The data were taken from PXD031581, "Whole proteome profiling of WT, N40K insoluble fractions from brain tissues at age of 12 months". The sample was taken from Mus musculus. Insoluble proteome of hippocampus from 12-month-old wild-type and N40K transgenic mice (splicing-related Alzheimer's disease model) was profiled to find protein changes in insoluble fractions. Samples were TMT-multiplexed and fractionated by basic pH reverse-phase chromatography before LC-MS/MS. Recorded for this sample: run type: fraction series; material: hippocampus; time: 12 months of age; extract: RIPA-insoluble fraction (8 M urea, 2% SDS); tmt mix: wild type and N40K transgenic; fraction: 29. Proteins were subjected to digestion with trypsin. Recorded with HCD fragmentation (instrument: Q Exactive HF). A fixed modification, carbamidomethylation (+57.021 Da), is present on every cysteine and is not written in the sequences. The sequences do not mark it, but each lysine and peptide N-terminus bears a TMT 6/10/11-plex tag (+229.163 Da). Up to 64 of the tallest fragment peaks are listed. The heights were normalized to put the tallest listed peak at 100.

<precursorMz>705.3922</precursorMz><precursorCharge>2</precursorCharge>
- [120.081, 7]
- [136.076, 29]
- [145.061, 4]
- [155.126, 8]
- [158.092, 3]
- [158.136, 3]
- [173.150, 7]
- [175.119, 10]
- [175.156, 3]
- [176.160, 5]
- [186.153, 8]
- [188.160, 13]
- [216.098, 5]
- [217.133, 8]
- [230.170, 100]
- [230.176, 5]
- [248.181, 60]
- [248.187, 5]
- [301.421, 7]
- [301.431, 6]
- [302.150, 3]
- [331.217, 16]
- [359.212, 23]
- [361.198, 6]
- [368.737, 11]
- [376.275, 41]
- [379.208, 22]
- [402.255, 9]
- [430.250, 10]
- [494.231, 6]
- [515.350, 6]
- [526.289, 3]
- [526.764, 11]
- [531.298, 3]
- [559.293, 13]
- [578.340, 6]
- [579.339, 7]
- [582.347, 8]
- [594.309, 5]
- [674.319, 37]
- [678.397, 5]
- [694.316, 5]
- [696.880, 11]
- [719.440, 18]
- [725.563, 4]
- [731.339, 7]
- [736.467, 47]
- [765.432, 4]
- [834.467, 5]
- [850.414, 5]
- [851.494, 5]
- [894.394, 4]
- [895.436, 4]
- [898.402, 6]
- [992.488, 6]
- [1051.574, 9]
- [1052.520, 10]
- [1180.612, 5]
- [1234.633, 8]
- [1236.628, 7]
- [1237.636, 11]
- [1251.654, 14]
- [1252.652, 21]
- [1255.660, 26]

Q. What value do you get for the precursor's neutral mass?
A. With 1.00728 as the proton mass, (m/z − 1.00728) × 2 = 1408.770 Da.

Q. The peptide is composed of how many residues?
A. 8 amino acid residues.

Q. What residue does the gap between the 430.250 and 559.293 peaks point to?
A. Here the gap is 129.043, a match for glutamate (E) with its residue mass of 129.043.

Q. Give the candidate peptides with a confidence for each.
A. EAEDGFRK (confident, 99%)

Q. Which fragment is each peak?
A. imm. F = 120.081; whole tag = 230.170; a1 = 331.217; b1 = 359.212; int GFR = 361.198; y4++ = 368.737; y1 = 376.275; a2 = 402.255; b2 = 430.250; y2-NH3 = 515.350; y7++ = 526.289; a3 = 531.298; b3 = 559.293; b4 = 674.319; precursor-NH3++ = 696.880; y4-NH3 = 719.440; b5 = 731.339; y4 = 736.467; y5-NH3 = 834.467; y5 = 851.494; y7 = 1051.574

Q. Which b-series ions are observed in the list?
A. b1, b2, b3, b4 and b5.

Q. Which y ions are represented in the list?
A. y1, y4, y5 and y7.

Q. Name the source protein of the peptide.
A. Protein kinase C and casein kinase substrate in neurons protein 1 (Pacsin1, Q61644), residues 131 to 138 (other genes whose proteins hold it: 1).

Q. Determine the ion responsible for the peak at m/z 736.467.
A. m/z 736.467, ion y4, the last 4 residues (GFRK), charge 1+.